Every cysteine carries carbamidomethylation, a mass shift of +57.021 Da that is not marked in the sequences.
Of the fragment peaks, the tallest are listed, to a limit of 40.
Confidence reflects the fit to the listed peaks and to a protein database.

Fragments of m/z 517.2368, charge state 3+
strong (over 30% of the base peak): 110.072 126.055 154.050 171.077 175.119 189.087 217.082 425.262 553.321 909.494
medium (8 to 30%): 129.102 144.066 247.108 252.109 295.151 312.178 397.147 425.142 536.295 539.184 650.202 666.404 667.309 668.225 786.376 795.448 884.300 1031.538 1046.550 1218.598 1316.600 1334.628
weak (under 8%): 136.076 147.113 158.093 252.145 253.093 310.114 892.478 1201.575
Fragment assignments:
110.072,immonium H
158.093,y1-NH3
175.119,y1
189.087,a2
217.082,b2
252.109,int(HN)
253.093,int(DH)
295.151,y2-NH3
310.114,int(GDH)
312.178,y2
425.142,int(DGDH)
425.262,y3
536.295,y4-NH3
553.321,y4
666.404,y5
795.448,y6
884.300,b8
909.494,y7
1046.550,y8
1201.575,y10-NH3
1218.598,y10
1316.600,y11-NH3
Proposed peptide: SEDGDHNEIQLHR
Match confidence: 0.99
Mass error: -2.0 ppm
Bond coverage: 10 of 12
Precursor neutral mass: 1548.689 Da
Order not fixed by the main ion series: S1-E2, G4-D5

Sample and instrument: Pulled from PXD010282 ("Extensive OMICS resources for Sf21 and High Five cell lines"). The study covers Spodoptera frugiperda and Trichoplusia ni. Recorded for this sample: strain: Sf21; material: cells; extract: tryptic peptides, high pH reversed-phase prefractionated; method: MaxQuant Andromeda peak list, HCD FTMS. Proteins were subjected to digestion with trypsin. Fragment peaks have been charge-reduced to 1+ wherever their charge could be determined.